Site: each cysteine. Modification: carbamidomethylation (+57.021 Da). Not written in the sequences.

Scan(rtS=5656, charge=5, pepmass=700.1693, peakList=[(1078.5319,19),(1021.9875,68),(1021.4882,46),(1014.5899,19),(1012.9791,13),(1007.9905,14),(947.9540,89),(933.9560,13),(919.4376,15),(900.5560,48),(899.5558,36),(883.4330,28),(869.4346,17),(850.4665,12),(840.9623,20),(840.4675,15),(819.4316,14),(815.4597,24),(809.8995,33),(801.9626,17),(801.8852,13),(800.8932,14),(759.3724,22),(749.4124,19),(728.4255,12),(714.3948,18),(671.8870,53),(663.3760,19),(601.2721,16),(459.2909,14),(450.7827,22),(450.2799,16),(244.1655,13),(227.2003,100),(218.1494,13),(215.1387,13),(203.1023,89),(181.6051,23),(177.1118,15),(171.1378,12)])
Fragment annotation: 947.9540 b16^2+, 1021.9875 b17^2+ iso1, 671.8870 y13^2+, 1021.4882 b17^2+, 809.8995 b14^2+, 883.4330 b15^2+, 815.4597 y8, 759.3724 b13^2+, 1014.5899 y10, 663.3760 y13-17^2+, 801.9626 y15^2+, 800.8932 b14-18^2+, 459.2909 y5, 218.1494 y2, 1012.9791 b17-17^2+, 728.4255 y14^2+
Peptide matches:
1. GNINAVTRRDYQETFEFINTLAKNLEGALAK - highly likely
Mods: none | Theoretical neutral mass: 3495.8110 Da | Intensity explained: 45% | Bond coverage: 10 of 30 | Precursor neutral mass: 3495.810 Da | Residues whose order the peaks leave open: G1-E13, N19-L21, A22-K23, N24-E26, G27-L29, A30-K31

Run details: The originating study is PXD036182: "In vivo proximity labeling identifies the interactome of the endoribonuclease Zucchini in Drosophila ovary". The specimen is from Drosophila melanogaster. Sample conditions: material: ovary; genotype: transgenic Zucchini-TurboID; treatment: bait: Zucchini-TurboID; extract: streptavidin-enriched biotinylated peptides. The digestion used trypsin. Instrument: Orbitrap Eclipse, HCD.